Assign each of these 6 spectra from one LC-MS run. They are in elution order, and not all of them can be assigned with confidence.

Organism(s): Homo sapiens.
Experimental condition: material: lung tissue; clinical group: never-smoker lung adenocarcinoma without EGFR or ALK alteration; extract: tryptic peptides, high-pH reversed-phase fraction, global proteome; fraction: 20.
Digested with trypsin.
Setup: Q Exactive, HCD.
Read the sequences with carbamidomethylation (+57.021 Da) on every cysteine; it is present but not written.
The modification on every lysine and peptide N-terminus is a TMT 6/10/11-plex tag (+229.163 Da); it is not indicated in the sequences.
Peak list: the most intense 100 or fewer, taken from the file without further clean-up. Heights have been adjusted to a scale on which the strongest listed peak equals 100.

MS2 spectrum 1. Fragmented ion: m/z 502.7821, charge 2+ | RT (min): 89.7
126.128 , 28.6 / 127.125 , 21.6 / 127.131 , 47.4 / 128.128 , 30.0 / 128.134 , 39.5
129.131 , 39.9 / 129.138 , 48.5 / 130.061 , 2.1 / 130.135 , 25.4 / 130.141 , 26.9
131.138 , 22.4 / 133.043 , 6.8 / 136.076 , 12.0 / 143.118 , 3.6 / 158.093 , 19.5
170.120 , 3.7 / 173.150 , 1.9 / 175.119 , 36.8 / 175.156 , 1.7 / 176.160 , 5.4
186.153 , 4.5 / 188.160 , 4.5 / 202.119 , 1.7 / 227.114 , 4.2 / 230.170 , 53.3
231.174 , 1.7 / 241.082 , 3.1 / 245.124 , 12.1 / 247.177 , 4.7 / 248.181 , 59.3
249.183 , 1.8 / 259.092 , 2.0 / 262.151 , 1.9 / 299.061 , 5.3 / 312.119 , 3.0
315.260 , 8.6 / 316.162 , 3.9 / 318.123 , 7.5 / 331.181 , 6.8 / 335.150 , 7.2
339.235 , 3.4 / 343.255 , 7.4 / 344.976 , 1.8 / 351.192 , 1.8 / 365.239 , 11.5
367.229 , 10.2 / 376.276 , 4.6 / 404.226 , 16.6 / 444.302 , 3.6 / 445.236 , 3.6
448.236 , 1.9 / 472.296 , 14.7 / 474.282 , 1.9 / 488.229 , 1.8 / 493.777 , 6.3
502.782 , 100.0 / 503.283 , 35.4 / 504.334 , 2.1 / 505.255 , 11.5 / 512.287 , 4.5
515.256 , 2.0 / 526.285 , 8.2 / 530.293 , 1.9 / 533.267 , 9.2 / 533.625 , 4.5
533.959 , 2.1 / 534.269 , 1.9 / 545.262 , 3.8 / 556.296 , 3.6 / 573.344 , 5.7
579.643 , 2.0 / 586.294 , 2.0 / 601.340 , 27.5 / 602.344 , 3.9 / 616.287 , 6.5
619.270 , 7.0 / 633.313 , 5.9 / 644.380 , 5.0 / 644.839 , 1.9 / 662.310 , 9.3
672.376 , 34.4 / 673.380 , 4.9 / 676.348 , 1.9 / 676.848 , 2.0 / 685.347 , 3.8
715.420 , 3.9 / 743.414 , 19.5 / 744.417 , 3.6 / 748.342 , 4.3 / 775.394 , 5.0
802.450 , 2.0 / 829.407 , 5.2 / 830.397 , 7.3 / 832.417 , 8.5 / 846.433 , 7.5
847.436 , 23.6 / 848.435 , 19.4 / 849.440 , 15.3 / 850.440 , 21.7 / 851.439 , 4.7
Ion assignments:
* 126.128 = tag reporter
* 127.125 = tag reporter
* 127.131 = tag reporter
* 128.128 = tag reporter
* 128.134 = tag reporter
* 129.131 = tag reporter
* 129.138 = tag reporter
* 130.135 = tag reporter
* 130.141 = tag reporter
* 131.138 = tag reporter
* 158.093 = y1-NH3
* 175.119 = y1
* 230.170 = whole tag
* 231.174 = whole tag iso1
* 245.124 = y2-NH3
* 262.151 = y2
* 315.260 = a1
* 316.162 = y3-NH3
* 343.255 = b1
* 404.226 = y4
* 444.302 = a2
* 472.296 = b2
* 493.777 = precursor-H2O++
* 502.782 = precursor++
* 503.283 = precursor++ iso1
* 515.256 = y5-H2O
* 533.267 = y5
* 534.269 = y5 iso1
* 573.344 = a3
* 601.340 = b3
* 602.344 = b3 iso1
* 644.380 = a4
* 662.310 = y6
* 672.376 = b4
* 673.380 = b4 iso1
* 715.420 = a5
* 743.414 = b5
* 744.417 = b5 iso1
Rank 1: LEEAASR
Match probability: 50%
Close rivals: IEEAASR (50%)
These differ only by I and L, which have the same mass.

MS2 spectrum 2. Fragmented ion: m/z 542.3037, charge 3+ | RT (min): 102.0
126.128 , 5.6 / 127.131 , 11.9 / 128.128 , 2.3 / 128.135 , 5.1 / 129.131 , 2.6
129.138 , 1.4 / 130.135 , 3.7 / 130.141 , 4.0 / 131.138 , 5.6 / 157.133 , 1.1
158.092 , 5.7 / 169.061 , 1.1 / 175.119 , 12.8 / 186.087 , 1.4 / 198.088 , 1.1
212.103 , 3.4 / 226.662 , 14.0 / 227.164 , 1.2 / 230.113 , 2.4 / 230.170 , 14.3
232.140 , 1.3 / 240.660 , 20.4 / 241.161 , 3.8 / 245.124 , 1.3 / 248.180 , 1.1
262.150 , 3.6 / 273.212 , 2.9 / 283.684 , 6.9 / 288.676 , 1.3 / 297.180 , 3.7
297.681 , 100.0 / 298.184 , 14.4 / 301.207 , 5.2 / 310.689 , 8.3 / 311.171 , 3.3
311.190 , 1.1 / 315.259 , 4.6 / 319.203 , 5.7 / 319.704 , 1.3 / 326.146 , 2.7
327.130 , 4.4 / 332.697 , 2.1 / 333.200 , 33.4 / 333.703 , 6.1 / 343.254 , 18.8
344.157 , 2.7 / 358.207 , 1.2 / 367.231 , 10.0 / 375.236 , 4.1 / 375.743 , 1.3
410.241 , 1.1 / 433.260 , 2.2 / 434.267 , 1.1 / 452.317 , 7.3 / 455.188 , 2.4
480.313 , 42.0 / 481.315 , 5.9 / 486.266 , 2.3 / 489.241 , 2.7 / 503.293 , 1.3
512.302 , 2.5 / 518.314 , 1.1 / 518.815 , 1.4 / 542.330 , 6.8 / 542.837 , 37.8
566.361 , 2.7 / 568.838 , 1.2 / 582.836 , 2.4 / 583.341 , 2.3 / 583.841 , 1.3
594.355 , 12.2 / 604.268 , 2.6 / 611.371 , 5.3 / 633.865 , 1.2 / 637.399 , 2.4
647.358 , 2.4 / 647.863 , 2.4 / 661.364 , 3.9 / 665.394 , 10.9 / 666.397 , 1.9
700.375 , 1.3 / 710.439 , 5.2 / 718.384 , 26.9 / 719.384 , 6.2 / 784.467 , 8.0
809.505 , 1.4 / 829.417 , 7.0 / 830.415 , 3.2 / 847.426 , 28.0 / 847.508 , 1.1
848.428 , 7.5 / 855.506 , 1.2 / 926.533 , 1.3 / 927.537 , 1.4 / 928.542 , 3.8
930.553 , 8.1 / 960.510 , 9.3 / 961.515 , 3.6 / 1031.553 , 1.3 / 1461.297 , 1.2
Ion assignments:
* 126.128 = tag reporter
* 127.131 = tag reporter
* 128.128 = tag reporter
* 128.135 = tag reporter
* 129.131 = tag reporter
* 129.138 = tag reporter
* 130.135 = tag reporter
* 130.141 = tag reporter
* 131.138 = tag reporter
* 158.092 = y1-NH3
* 175.119 = y1
* 186.087 = int(NA)
* 212.103 = int(TQ-H2O)
* 230.113 = int(TQ)
* 230.170 = whole tag
* 240.660 = b2++
* 241.161 = b2++ iso1
* 245.124 = y2-NH3
* 262.150 = y2
* 288.676 = b3-H2O++
* 297.681 = b3++
* 298.184 = b3++ iso1
* 315.259 = a1
* 333.200 = b4++
* 333.703 = b4++ iso1
* 343.254 = b1
* 344.157 = int(GGTQ)
* 358.207 = y3-NH3
* 375.236 = y3
* 452.317 = a2
* 480.313 = b2
* 481.315 = b2 iso1
* 486.266 = y4-NH3
* 503.293 = y4
* 566.361 = a3
* 594.355 = b3
* 637.399 = a4
* 661.364 = y6
* 665.394 = b4
* 666.397 = b4 iso1
* 700.375 = y7-H2O
* 718.384 = y7
* 719.384 = y7 iso1
* 829.417 = y8-H2O
* 830.415 = y8-H2O iso1
* 847.426 = y8
* 848.428 = y8 iso1
* 960.510 = y9
* 961.515 = y9 iso1
* 1031.553 = y10
Rank 1: LHNAIEGGTQLSR
Match probability: 99%
Close rivals: none close

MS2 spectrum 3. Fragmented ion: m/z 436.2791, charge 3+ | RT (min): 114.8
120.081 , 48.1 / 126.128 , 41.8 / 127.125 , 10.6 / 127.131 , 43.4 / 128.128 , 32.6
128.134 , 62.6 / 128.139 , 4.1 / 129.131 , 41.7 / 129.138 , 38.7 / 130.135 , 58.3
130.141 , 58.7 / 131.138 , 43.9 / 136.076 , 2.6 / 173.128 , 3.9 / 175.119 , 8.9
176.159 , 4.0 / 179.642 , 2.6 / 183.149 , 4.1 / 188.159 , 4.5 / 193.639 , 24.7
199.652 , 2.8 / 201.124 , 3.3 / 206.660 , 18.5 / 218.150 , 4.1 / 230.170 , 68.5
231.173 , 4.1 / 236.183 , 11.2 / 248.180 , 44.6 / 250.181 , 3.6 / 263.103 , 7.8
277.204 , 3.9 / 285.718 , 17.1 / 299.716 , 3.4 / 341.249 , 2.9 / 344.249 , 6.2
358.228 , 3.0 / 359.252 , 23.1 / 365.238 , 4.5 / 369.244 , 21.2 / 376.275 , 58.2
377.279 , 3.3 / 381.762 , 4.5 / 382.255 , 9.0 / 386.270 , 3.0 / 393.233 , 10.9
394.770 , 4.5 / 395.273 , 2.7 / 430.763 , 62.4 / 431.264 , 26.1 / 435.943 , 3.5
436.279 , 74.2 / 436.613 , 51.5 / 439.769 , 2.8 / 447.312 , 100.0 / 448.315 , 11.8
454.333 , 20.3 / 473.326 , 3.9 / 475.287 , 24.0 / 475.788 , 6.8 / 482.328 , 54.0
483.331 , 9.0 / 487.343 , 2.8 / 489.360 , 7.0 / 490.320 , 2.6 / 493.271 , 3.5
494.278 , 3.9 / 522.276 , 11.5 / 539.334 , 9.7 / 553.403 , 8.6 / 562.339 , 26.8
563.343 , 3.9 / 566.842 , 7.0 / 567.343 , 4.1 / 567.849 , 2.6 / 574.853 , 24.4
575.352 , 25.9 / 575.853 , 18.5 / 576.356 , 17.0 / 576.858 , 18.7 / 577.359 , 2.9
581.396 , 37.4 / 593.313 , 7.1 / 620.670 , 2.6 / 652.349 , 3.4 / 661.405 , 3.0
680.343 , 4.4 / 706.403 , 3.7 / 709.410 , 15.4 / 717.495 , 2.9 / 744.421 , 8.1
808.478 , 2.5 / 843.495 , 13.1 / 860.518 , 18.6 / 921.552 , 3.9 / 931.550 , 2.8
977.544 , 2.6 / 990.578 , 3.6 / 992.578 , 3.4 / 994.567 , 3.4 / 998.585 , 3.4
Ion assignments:
* 120.081 = immonium F
* 126.128 = tag reporter
* 127.125 = tag reporter
* 127.131 = tag reporter
* 128.128 = tag reporter
* 128.134 = tag reporter
* 128.139 = tag reporter
* 129.131 = tag reporter
* 129.138 = tag reporter
* 130.135 = tag reporter
* 130.141 = tag reporter
* 131.138 = tag reporter
* 193.639 = b1++
* 230.170 = whole tag
* 231.173 = whole tag iso1
* 250.181 = b2++
* 263.103 = int(FD)
* 299.716 = b3++
* 359.252 = y1-NH3
* 376.275 = y1
* 377.279 = y1 iso1
* 386.270 = b1
* 430.763 = b5++
* 431.264 = b5++ iso1
* 436.279 = precursor+++
* 436.613 = precursor+++ iso1
* 447.312 = y2
* 448.315 = y2 iso1
* 482.328 = b2-NH3
* 483.331 = b2-NH3 iso1
* 562.339 = y3
* 563.343 = y3 iso1
* 581.396 = b3-NH3
* 709.410 = y4
* 808.478 = y5
* 843.495 = b5-NH3
* 860.518 = b5
* 921.552 = y6
* 931.550 = b6
Rank 1: RIVFDAK
Match probability: 99%
Close rivals: none close

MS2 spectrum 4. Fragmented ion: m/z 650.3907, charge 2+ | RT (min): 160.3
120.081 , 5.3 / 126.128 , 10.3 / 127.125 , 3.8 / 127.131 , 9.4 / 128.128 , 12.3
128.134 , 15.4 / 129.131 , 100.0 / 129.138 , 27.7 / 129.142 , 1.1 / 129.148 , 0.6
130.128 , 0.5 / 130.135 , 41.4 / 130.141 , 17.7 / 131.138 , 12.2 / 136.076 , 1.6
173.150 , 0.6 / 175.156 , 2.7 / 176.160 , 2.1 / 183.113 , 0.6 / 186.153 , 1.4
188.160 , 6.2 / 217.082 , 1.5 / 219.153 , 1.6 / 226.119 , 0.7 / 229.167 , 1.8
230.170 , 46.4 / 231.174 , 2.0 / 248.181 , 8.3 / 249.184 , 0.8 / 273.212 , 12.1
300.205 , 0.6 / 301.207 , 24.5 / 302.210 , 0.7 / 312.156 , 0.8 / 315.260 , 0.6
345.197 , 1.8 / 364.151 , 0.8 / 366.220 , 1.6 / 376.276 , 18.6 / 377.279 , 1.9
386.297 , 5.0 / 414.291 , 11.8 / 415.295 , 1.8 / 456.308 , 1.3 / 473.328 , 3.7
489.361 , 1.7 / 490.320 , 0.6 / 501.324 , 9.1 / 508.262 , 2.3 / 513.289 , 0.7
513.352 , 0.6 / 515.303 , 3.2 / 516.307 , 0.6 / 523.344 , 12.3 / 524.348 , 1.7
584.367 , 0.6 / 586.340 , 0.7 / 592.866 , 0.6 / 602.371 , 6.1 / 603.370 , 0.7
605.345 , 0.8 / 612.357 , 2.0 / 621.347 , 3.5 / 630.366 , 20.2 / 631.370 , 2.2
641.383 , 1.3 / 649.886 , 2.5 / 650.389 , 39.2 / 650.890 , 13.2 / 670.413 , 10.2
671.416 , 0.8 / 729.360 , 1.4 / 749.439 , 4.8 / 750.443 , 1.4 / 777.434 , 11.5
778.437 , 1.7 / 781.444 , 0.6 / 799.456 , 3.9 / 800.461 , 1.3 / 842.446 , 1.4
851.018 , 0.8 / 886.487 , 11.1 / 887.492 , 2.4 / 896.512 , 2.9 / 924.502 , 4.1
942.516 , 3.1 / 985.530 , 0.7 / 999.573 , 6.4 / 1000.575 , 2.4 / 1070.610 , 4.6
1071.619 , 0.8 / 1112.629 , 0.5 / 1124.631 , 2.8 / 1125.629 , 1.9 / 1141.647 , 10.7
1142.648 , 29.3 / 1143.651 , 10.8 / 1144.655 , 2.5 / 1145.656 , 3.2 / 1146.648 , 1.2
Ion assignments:
* 120.081 = immonium F
* 126.128 = tag reporter
* 127.125 = tag reporter
* 127.131 = tag reporter
* 128.128 = tag reporter
* 128.134 = tag reporter
* 129.131 = tag reporter
* 129.138 = tag reporter
* 129.142 = tag reporter
* 130.128 = tag reporter
* 130.135 = tag reporter
* 130.141 = tag reporter
* 131.138 = tag reporter
* 217.082 = int(SE)
* 230.170 = whole tag
* 231.174 = whole tag iso1
* 273.212 = a1
* 301.207 = b1
* 302.210 = b1 iso1
* 364.151 = int(SEF)
* 376.276 = y1
* 377.279 = y1 iso1
* 386.297 = a2
* 414.291 = b2
* 415.295 = b2 iso1
* 473.328 = a3
* 501.324 = b3
* 523.344 = y2
* 524.348 = y2 iso1
* 602.371 = a4
* 603.370 = a4 iso1
* 612.357 = b4-H2O
* 630.366 = b4
* 631.370 = b4 iso1
* 641.383 = precursor-H2O++
* 650.389 = precursor++
* 650.890 = precursor++ iso1
* 670.413 = y3
* 671.416 = y3 iso1
* 749.439 = a5
* 750.443 = a5 iso1
* 777.434 = b5
* 778.437 = b5 iso1
* 781.444 = y4-H2O
* 799.456 = y4
* 800.461 = y4 iso1
* 886.487 = y5
* 887.492 = y5 iso1
* 896.512 = a6
* 924.502 = b6
* 999.573 = y6
* 1000.575 = y6 iso1
Rank 1: ALSEFFK
Match probability: 99%
Close rivals: none close

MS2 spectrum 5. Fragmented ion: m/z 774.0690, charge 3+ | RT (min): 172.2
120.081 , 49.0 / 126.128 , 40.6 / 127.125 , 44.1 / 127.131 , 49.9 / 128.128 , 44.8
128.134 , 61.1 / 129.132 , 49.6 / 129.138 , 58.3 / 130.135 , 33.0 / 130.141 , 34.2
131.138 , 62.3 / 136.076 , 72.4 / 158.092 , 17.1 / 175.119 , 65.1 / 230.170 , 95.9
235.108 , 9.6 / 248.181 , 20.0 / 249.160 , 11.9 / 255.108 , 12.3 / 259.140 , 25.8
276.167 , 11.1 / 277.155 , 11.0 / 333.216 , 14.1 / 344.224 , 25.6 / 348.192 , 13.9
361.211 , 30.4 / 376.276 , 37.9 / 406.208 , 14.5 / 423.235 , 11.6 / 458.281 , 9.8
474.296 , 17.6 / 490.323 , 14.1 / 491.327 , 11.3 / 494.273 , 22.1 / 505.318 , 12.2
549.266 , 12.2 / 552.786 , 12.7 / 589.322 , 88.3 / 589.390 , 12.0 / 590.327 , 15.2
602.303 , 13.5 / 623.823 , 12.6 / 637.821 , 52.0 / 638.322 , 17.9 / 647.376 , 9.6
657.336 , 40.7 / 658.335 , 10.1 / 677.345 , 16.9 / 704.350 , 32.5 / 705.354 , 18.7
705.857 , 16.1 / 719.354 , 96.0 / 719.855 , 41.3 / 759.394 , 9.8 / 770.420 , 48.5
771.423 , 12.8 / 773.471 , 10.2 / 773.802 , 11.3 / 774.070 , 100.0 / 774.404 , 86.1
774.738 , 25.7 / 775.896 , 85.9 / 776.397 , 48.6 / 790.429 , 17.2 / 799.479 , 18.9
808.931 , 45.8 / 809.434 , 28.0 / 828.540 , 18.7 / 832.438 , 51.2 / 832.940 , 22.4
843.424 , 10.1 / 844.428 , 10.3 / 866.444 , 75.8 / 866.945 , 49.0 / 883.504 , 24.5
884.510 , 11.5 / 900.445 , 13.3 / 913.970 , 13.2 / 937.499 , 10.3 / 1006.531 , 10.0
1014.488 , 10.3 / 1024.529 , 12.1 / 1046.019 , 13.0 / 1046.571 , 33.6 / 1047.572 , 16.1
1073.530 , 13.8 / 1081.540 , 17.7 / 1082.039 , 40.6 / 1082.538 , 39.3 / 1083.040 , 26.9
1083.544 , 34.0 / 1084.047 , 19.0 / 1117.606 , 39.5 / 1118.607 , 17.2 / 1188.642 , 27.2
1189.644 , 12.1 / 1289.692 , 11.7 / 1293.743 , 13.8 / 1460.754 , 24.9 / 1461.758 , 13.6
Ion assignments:
* 120.081 = immonium F
* 126.128 = tag reporter
* 127.125 = tag reporter
* 127.131 = tag reporter
* 128.128 = tag reporter
* 128.134 = tag reporter
* 129.132 = tag reporter
* 129.138 = tag reporter
* 130.135 = tag reporter
* 130.141 = tag reporter
* 131.138 = tag reporter
* 136.076 = immonium Y
* 158.092 = y1-NH3
* 175.119 = y1
* 230.170 = whole tag
* 235.108 = int(AY)
* 249.160 = int(YL-CO)
* 259.140 = y2-NH3
* 276.167 = y2
* 277.155 = int(YL)
* 333.216 = a1
* 348.192 = int(AYL)
* 361.211 = b1
* 406.208 = y3-NH3
* 423.235 = y3
* 474.296 = b2
* 494.273 = y4
* 589.322 = b3
* 590.327 = b3 iso1
* 602.303 = b9++
* 637.821 = b10++
* 638.322 = b10++ iso1
* 657.336 = y5
* 658.335 = y5 iso1
* 704.350 = b4
* 705.354 = b4 iso1
* 719.354 = b11++
* 719.855 = b11++ iso1
* 770.420 = y6
* 771.423 = y6 iso1
* 774.070 = precursor+++
* 774.404 = precursor+++ iso1
* 774.738 = precursor+++ iso2
* 775.896 = b12++
* 776.397 = b12++ iso1
* 808.931 = y14++
* 809.434 = y14++ iso1
* 832.438 = b13++
* 832.940 = b13++ iso1
* 843.424 = b5-NH3
* 844.428 = b5-NH3 iso1
* 866.444 = y15++
* 866.945 = y15++ iso1
* 883.504 = y7
* 884.510 = y7 iso1
* 900.445 = b6-NH3
* 913.970 = b14++
* 1014.488 = b7-NH3
* 1046.571 = y8
* 1047.572 = y8 iso1
* 1117.606 = y9
* 1118.607 = y9 iso1
* 1188.642 = y10
* 1189.644 = y10 iso1
* 1289.692 = y11
* 1460.754 = y13
* 1461.758 = y13 iso1
Rank 1: MLDDRGNTAAYLLYAFTR
Match probability: 99%
Close rivals: none close

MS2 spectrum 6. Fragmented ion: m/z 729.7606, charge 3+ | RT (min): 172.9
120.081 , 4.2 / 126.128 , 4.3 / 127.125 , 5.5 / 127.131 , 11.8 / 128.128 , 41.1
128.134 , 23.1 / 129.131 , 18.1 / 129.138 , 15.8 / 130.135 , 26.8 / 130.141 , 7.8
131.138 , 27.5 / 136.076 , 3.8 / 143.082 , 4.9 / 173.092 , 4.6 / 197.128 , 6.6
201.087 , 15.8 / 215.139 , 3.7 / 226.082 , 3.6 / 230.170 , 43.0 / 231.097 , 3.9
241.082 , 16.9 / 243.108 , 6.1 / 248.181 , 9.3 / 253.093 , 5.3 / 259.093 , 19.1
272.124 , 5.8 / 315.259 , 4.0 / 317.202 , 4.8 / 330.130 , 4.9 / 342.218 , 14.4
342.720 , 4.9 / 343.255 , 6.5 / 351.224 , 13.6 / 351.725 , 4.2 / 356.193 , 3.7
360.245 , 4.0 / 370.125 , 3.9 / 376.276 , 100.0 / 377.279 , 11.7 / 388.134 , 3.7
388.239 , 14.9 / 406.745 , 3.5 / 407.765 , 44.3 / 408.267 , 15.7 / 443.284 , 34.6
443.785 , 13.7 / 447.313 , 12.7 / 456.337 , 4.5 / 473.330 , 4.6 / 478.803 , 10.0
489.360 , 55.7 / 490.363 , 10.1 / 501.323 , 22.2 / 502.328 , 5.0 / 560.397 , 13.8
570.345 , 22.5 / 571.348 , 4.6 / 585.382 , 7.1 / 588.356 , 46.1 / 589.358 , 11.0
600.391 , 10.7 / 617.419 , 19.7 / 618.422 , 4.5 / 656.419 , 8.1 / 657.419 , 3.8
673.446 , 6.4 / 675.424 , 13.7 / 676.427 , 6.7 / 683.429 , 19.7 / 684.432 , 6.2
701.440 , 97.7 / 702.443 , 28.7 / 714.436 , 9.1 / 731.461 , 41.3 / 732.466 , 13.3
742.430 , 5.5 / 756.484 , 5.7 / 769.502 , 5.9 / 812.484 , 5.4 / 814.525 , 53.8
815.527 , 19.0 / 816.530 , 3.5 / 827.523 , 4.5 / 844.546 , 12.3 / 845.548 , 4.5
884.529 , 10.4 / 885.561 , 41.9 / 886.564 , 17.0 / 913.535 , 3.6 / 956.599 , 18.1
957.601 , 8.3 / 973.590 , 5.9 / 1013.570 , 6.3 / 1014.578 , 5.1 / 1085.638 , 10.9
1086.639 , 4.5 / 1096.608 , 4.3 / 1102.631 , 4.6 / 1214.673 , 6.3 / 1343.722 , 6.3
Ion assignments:
* 126.128 = tag reporter
* 127.125 = tag reporter
* 127.131 = tag reporter
* 128.128 = tag reporter
* 128.134 = tag reporter
* 129.131 = tag reporter
* 129.138 = tag reporter
* 130.135 = tag reporter
* 130.141 = tag reporter
* 131.138 = tag reporter
* 143.082 = int(AA)
* 173.092 = int(AE-CO)
* 201.087 = int(AE)
* 230.170 = whole tag
* 231.097 = int(EE-CO)
* 241.082 = int(EE-H2O)
* 243.108 = int(NQ)
* 259.093 = int(EE)
* 272.124 = int(AAE)
* 317.202 = b1
* 330.130 = int(AEE)
* 356.193 = int(INQ)
* 360.245 = a2
* 370.125 = int(EEE-H2O)
* 376.276 = y1
* 377.279 = y1 iso1
* 388.134 = int(EEE)
* 388.239 = b2
* 473.330 = a3
* 489.360 = y2
* 490.363 = y2 iso1
* 501.323 = b3
* 502.328 = b3 iso1
* 570.345 = b4-H2O
* 571.348 = b4-H2O iso1
* 588.356 = b4
* 589.358 = b4 iso1
* 600.391 = y3-NH3
* 617.419 = y3
* 618.422 = y3 iso1
* 673.446 = a5
* 683.429 = b5-H2O
* 684.432 = b5-H2O iso1
* 701.440 = b5
* 702.443 = b5 iso1
* 714.436 = y4-NH3
* 731.461 = y4
* 732.466 = y4 iso1
* 814.525 = b6
* 815.527 = b6 iso1
* 816.530 = b6 iso2
* 827.523 = y5-NH3
* 844.546 = y5
* 845.548 = y5 iso1
* 885.561 = b7
* 886.564 = b7 iso1
* 956.599 = b8
* 957.601 = b8 iso1
* 973.590 = y6
* 1085.638 = b9
* 1086.639 = b9 iso1
* 1102.631 = y7
* 1214.673 = b10
* 1343.722 = b11
Rank 1: SAISLLAAEEEINQLK
Match probability: 99%
Close rivals: none close